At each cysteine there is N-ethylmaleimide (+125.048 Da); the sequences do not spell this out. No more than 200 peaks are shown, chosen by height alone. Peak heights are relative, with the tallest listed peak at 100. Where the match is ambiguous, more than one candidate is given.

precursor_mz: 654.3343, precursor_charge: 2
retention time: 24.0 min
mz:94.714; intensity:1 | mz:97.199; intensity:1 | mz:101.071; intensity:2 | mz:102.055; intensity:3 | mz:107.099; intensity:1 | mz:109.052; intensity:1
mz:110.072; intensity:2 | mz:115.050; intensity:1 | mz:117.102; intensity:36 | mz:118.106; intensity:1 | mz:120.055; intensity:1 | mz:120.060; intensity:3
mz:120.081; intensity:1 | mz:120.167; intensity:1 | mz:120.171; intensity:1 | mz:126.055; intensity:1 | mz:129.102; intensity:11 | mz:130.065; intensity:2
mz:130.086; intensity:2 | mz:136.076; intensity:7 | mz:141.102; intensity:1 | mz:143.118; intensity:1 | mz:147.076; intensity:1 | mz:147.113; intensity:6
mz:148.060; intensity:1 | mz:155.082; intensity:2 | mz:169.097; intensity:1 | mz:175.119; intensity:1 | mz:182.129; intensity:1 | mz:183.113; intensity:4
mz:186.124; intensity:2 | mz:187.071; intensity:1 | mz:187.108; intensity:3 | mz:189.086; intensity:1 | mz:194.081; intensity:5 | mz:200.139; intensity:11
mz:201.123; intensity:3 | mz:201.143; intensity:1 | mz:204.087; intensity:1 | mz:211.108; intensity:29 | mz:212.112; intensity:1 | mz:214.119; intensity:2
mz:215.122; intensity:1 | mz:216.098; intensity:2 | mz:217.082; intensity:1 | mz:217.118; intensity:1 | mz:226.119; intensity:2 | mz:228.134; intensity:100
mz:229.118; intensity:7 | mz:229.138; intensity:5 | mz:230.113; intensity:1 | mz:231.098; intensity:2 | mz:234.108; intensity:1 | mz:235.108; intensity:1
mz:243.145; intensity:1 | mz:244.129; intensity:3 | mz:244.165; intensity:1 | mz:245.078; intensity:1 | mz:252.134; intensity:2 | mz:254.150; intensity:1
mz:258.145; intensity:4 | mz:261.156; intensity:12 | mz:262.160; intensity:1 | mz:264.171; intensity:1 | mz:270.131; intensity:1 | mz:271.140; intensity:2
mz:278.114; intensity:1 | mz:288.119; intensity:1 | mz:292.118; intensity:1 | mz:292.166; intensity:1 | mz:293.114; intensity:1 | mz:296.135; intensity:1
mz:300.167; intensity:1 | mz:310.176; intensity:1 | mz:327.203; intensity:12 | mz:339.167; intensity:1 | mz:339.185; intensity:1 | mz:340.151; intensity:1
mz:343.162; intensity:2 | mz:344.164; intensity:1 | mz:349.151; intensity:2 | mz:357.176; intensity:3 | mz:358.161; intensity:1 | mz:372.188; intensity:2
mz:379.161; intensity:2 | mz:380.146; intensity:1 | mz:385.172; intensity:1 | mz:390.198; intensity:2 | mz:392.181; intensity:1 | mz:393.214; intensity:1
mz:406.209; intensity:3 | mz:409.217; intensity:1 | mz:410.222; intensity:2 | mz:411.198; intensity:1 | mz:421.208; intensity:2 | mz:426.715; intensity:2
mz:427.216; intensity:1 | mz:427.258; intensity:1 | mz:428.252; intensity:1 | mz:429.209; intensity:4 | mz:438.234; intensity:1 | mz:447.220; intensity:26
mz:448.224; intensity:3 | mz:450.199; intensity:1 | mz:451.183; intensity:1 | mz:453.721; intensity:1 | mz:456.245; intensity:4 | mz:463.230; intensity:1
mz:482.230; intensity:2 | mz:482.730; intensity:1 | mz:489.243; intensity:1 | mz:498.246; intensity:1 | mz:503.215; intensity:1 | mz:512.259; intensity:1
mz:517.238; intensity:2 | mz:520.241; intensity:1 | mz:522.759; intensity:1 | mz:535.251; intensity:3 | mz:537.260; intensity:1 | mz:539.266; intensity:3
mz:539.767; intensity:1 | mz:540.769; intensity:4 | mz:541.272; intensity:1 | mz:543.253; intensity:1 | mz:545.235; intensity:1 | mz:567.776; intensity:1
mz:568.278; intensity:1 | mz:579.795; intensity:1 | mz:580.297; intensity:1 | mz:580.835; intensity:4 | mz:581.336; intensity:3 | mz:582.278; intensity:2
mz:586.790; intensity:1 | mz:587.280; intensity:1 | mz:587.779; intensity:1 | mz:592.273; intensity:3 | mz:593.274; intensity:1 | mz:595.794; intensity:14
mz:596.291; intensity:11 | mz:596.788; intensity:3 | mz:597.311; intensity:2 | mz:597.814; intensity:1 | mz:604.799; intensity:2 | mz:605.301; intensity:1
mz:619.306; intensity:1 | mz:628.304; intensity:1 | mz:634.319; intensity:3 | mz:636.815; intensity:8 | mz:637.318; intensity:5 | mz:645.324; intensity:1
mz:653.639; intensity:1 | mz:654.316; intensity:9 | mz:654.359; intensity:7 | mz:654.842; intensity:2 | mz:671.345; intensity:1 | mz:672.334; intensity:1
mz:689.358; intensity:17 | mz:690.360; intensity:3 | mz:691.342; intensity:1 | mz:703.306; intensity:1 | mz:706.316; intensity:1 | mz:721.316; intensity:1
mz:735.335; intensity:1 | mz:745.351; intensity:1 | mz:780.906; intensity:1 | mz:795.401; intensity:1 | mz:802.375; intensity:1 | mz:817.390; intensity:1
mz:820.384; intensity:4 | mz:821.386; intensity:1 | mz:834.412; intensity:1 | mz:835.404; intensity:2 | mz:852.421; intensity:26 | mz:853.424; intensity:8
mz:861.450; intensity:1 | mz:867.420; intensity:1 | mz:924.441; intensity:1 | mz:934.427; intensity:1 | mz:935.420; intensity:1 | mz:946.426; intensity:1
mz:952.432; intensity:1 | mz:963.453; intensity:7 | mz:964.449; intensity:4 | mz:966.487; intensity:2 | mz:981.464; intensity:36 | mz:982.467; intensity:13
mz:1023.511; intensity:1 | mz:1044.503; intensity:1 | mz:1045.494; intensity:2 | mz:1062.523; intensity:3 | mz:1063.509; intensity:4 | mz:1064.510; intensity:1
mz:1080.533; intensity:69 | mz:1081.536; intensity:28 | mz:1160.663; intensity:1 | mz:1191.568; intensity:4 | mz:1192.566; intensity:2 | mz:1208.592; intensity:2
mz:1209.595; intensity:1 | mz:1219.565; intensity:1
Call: VQVEYK[GG]GENK 99%
Chemical formula: C56H90N16O20 | Monoisotopic mass: 1306.6517 Da | Share of listed intensity explained: 72% | Bonds covered: 9 of 9 | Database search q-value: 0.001 | Protein: Heat shock protein hsp-1 (hsp-1, P09446) | Organism: Caenorhabditis elegans | Neutral mass: 1306.654 Da | Residues the ladder does not order: none
Fragment annotation: b2 at 228.134, y8 at 1080.533, y7 at 981.464, b2-NH3 at 211.108, y8 isotope at 1081.536, y6 at 852.421, y4 at 447.220, y5 at 689.358, y9-H2O++ at 595.794, y7 isotope at 982.467, b3 at 327.203, y2 at 261.156, a2 at 200.139, y1-H2O at 129.102, y9-H2O++ isotope at 596.291, y6 isotope at 853.424, internal VE at 229.118, imm Y at 136.076, y7-H2O at 963.453, y1 at 147.113, b2 isotope at 229.138, y9-NH3 at 1191.568, y4-H2O at 429.209, y8++ at 540.769, b4 at 456.245, y8-NH3 at 1063.509, y7-H2O isotope at 964.449, internal EYK[GG] at 535.251, imm E at 102.055, y8-H2O at 1062.523, y5 isotope at 690.360, internal EYK[GG]G at 592.273, internal VE-CO at 201.123, y4 isotope at 448.224, internal VEYK[GG] at 634.319, internal YK[GG] at 406.209, y9-H2O++ 2nd isotope at 596.788, y2-NH3 at 244.129, internal QVE at 357.176, y9++ at 604.799, imm Q at 101.071, y6++ at 426.715, y7-H2O++ at 482.230, y3-H2O at 372.188, y9-NH3 isotope at 1192.566, y9 at 1208.592, y1-NH3 at 130.086, y3 at 390.198, internal EYK[GG]-H2O at 517.238, b2-NH3 isotope at 212.112, internal VEY at 392.181, y5-NH3 at 672.334, y8++ isotope at 541.272, y2-H2O at 243.145, y6-H2O at 834.412, y8-NH3 isotope at 1064.510, internal K[GG]GEN at 543.253, internal YK[GG]G at 463.230, y9 isotope at 1209.595, y9++ isotope at 605.301, prec-H2O++ at 645.324, b5 at 619.306, internal EY at 293.114, b6 at 861.450, a2 isotope at 201.143, b4-H2O at 438.234, y7-H2O++ isotope at 482.730, internal QVE-H2O at 339.167, internal EYK[GG]G isotope at 593.274, y6++ isotope at 427.216, internal GE at 187.071, b3-NH3 at 310.176, internal K[GG]G at 300.167, internal QVEY at 520.241, y2 isotope at 262.160, y5-H2O at 671.345, a4 at 428.252

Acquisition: The sample comes from Caenorhabditis elegans. The sample: material: whole worms; genotype: wild type; time: day 5 of adulthood; extract: diGly (K-ε-GG) peptide enrichment; treatment: vector RNAi (control). Proteins were subjected to digestion with trypsin. Instrument = Q Exactive HF; fragmentation = HCD.